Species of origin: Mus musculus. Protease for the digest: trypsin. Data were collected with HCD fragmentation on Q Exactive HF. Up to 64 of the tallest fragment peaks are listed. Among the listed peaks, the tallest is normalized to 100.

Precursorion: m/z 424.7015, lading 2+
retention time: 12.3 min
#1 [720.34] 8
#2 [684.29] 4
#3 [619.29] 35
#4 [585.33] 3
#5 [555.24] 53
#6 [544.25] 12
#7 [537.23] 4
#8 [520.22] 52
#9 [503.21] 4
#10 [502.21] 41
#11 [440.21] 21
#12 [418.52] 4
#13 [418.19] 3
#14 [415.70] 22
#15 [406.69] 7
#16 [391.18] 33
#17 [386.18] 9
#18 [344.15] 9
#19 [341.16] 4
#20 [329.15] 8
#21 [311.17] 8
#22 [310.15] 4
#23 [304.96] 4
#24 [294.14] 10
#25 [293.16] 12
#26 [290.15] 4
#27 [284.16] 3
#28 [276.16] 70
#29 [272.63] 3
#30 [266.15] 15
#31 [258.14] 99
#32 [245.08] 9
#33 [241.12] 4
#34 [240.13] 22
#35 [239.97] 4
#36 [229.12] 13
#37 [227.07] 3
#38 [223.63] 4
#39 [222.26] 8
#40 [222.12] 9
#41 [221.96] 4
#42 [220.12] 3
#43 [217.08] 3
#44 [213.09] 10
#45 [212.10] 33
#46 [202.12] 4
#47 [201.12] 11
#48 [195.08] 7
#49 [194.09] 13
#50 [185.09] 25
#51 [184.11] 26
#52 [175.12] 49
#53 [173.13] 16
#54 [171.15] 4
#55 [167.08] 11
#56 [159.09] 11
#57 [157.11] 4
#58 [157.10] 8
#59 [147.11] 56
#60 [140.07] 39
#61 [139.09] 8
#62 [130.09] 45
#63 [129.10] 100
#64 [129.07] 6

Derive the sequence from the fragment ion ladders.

Neutral precursor mass: 847.388 Da, from m/z 424.7015 at charge 2+.

Series: y; read from: C-terminus; start: water plus a proton (19.018):
y1 147.11: +128.09 = K
y2 276.16: +129.05 = E
y3 391.18: +115.02 = D
y4 520.22: +129.04 = E
y5 619.29: +99.07 = V
y6 720.34: +101.05 = T
Mass difference, last y ion to MH+: 128.06 = Q

Spectrum assigned to QTVEDEK (calc. 847.392 Da).

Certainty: secure
Ions assigned:
y1-H2O 129.10
y1-NH3 130.09
y1 147.11
int. TV-CO 173.13
int. TV 201.12
a2 202.12
b2-H2O 212.10
b2-NH3 213.09
int. ED-CO 217.08
int. ED-H2O 227.07
int. VE 229.12
int. ED 245.08
y2-H2O 258.14
y2 276.16
y5 2+ 310.15
b3-H2O 311.17
int. VED 344.15
y3 391.18
precursor-H2O 2+ 415.70
b4-H2O 440.21
y4-H2O 502.21
y4 520.22
b5-H2O 555.24
y5 619.29
b6-H2O 684.29
y6 720.34